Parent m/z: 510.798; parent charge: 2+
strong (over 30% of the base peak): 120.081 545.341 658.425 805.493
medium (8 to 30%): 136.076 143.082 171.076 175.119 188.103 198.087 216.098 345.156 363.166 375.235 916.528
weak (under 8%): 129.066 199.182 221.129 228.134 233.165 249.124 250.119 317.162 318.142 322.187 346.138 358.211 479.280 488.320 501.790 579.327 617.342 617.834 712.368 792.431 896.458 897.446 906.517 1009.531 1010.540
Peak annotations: 175.12 (y1 +R), 375.24 (y3 +SL), 488.32 (y4 +I), 545.34 (y5 +G), 658.43 (y6 +I), 805.49 (y7 +F), 216.10 (b2 +NT), 363.17 (b3 +F), 358.21 (y3-NH3), 198.09 (b2-H2O), 345.16 (b3-H2O), 346.14 (b3-NH3), 188.10 (a2), 501.79 (prec-H2O++), 221.13 (int(TF-CO)), 249.12 (int(TF)), 120.08 (immonium F)
Potential peptides:
* NTFIGISLR (0.99)
Theoretical neutral mass: 1019.5764 Da | Explained intensity: 79% | Bonds covered: 6 of 8 | Precursor neutral mass: 1019.581 Da | Residues whose order the peaks leave open: N1-T2, S7-L8

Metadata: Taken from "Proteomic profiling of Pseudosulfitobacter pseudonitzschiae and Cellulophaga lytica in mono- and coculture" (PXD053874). Species in the dataset: Cellulophaga lytica and Pseudosulfitobacter pseudonitzschiae. The sample: material: cells from agar colonies; medium: RMAR agar (1.2% agar). Digestion: trypsin. Instrument: Orbitrap Exploris 480; fragmentation: HCD.